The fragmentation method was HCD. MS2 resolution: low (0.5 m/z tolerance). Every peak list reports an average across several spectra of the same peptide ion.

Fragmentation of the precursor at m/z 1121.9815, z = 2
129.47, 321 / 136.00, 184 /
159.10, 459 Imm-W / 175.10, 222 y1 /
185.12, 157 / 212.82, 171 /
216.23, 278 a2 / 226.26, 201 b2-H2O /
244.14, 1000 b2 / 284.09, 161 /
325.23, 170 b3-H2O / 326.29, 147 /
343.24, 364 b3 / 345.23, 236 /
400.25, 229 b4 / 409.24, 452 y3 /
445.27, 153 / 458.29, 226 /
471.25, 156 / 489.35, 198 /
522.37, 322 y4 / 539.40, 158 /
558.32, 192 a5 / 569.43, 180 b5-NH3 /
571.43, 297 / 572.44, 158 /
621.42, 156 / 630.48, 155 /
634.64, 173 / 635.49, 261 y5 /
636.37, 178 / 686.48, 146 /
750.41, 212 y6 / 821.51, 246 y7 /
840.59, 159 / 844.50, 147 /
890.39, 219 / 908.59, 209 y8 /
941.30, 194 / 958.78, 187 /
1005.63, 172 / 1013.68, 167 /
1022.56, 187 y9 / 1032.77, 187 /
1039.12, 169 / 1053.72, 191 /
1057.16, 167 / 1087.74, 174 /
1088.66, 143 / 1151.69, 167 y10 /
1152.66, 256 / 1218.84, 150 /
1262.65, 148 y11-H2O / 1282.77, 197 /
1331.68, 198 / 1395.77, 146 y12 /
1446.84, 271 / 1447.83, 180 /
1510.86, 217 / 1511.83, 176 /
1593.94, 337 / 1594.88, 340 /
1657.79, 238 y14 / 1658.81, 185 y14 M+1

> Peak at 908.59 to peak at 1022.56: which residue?
The gap amounts to 113.97; the matching residue is asparagine (N) at residue mass 114.04.

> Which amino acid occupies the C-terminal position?
Arginine (R).

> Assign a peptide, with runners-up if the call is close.
- NEVGWFDDEENSADILSM[+15.9949]R - 99%

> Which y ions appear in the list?
y1, y3, y4, y5, y6, y7, y8, y9, y10, y12 and y14.